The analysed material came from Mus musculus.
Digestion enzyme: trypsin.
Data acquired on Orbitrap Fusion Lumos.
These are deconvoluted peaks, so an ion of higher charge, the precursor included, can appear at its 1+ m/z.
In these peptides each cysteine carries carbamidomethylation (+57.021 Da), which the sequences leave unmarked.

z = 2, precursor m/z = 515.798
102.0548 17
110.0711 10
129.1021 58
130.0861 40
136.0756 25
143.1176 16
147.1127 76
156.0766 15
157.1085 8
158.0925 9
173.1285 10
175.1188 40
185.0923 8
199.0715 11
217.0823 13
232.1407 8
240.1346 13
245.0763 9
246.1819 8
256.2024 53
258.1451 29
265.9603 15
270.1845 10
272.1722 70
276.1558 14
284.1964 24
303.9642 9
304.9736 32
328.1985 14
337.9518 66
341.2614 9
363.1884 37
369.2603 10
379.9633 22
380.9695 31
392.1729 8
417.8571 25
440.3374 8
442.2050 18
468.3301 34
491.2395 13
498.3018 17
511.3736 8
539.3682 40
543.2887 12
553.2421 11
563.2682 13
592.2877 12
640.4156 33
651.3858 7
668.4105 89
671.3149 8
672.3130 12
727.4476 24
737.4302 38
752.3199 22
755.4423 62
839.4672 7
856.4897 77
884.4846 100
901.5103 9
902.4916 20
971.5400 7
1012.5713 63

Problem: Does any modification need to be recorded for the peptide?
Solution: No, nothing to report.

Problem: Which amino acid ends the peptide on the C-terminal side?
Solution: K, lysine.

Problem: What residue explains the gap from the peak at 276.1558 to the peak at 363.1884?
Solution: Measured gap 87.0326 versus residue mass 87.0320: a match to serine (S).

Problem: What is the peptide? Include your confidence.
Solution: RLVVAESEK (99%)

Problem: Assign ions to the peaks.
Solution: y1 (147.1127), y2 (276.1558), y3 (363.1884), y5 (563.2682), b3 (369.2603), b4 (468.3301), b5 (539.3682), b5++ (270.1845), b6 (668.4105), b7 (755.4423), b8 (884.4846), y1-H2O (129.1021), y1-NH3 (130.0861), y2-H2O (258.1451), b6-NH3 (651.3858), b7-H2O (737.4302), a4 (440.3374), a5 (511.3736), a6 (640.4156), a7 (727.4476), a8 (856.4897), int(ES-H2O) (199.0715), int(ES) (217.0823), E immonium (102.0548)

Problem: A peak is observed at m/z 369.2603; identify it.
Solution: The ion b3 accounts for m/z 369.2603: the first 3 residues (RLV), charge 1+.

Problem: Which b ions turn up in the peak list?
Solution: b3, b4, b5, b6, b7 and b8.

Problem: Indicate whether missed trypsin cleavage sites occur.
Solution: The enzyme failed to cut after R1, giving a count of 1.